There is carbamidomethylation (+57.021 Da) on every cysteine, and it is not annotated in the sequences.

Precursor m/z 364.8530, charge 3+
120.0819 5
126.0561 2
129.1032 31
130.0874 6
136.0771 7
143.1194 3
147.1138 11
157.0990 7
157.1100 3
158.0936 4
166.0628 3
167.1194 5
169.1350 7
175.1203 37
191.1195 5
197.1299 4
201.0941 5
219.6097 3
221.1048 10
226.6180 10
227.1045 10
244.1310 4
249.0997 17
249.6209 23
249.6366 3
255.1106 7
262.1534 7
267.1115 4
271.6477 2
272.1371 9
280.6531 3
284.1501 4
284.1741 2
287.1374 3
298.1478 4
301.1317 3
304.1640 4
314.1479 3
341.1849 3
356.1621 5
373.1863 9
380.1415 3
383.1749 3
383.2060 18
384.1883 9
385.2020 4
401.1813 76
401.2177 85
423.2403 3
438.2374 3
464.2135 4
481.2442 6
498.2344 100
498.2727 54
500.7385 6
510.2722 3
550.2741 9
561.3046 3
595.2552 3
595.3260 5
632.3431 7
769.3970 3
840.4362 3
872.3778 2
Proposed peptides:
#1 DREPPPPER (almost certain, 99%)
Modifications: none; Formula: C46H73N15O16; Matched intensity: 67%; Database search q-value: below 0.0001; Source protein: Cleavage and polyadenylation specificity factor subunit 6 (LOC113500207, A0A7E5W943); Taxon: Trichoplusia ni
Fragment matches: y1-H2O = 157.1100, y1-NH3 = 158.0936, y1 = 175.1203, b3 2+ = 201.0941, internal-EP = 227.1045, b4 2+ = 249.6209, y4 2+ = 249.6366, b2-NH3 = 255.1106, b2 = 272.1371, y2-NH3 = 287.1374, b5 2+ = 298.1478, y2 = 304.1640, a3 = 373.1863, b3-H2O = 383.1749, y3-H2O = 383.2060, y3-NH3 = 384.1883, b3 = 401.1813, y3 = 401.2177, y4-NH3 = 481.2442, b4 = 498.2344, y4 = 498.2727, y5 = 595.3260

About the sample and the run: This sample is of Trichoplusia ni origin. Sample conditions: strain: High Five cells; material: purified recombinant human UBR4/KCMF1/CALM1 complex with copurified insect proteins; extract: HisTrap affinity and size-exclusion purification. Digestion of the proteins employed trypsin. Instrument: Orbitrap Exploris 480, HCD.